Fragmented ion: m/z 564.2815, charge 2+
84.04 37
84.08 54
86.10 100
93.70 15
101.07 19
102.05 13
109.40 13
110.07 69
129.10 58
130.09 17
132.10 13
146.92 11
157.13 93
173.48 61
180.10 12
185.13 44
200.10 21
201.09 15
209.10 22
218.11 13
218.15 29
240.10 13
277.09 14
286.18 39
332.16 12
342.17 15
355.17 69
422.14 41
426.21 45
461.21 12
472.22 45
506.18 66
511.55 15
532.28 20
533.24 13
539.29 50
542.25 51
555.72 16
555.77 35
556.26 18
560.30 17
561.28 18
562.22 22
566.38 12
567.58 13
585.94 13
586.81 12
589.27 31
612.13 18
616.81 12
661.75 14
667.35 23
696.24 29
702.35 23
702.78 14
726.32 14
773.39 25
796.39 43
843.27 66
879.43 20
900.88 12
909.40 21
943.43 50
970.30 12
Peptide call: ALM(ox)EQIAHQA (99%)
Elemental formula: C47H78N14O16S
Error: +3.9 ppm
Intensity explained: 52%
Bond coverage: 7 of 9
Observed mass: 1126.548 Da
Residues the ladder does not order: A1-L2, Q9-A10
Peak identities:
84.04 37 E-H2O immonium
84.08 54 ?
86.10 100 L/I immonium
93.70 15 ?
101.07 19 Q immonium
102.05 13 E immonium
109.40 13 ?
110.07 69 H immonium
129.10 58 ?
130.09 17 ?
132.10 13 ?
146.92 11 ?
157.13 93 a2
173.48 61 ?
180.10 12 ?
185.13 44 b2
200.10 21 y2-H2O
201.09 15 y2-NH3
209.10 22 internal AH
218.11 13 y2
218.15 29 ?
240.10 13 ?
277.09 14 internal M(ox)E
286.18 39 ?
332.16 12 b3
342.17 15 ?
355.17 69 y3
422.14 41 ?
426.21 45 y4
461.21 12 b4
472.22 45 y8²⁺
506.18 66 ?
511.55 15 ?
532.28 20 prec-CH4SO²⁺
533.24 13 ?
539.29 50 y5
542.25 51 ?
555.72 16 ?
555.77 35 prec-NH3²⁺
556.26 18 ?
560.30 17 ?
561.28 18 ?
562.22 22 ?
566.38 12 ?
567.58 13 ?
585.94 13 ?
586.81 12 ?
589.27 31 b5
612.13 18 ?
616.81 12 ?
661.75 14 ?
667.35 23 y6
696.24 29 ?
702.35 23 b6
702.78 14 ?
726.32 14 ?
773.39 25 b7
796.39 43 y7
843.27 66 ?
879.43 20 y8-CH4SO
900.88 12 ?
909.40 21 ?
943.43 50 y8
970.30 12 ?

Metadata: Sample origin: Homo sapiens. Sample details: run type: fraction series; strain: SK-N-MC expressing HLA-A*02:01; material: cells; health: Ewing sarcoma; treatment: interferon gamma; dose: 100 IU/mL; time: 24 h; extract: HLA class I peptides (bb7.2 immunoprecipitation); fraction: 8. Keep in mind that nobody digested this sample with a protease before measuring it. Fragmentation: HCD; instrument: Orbitrap Fusion.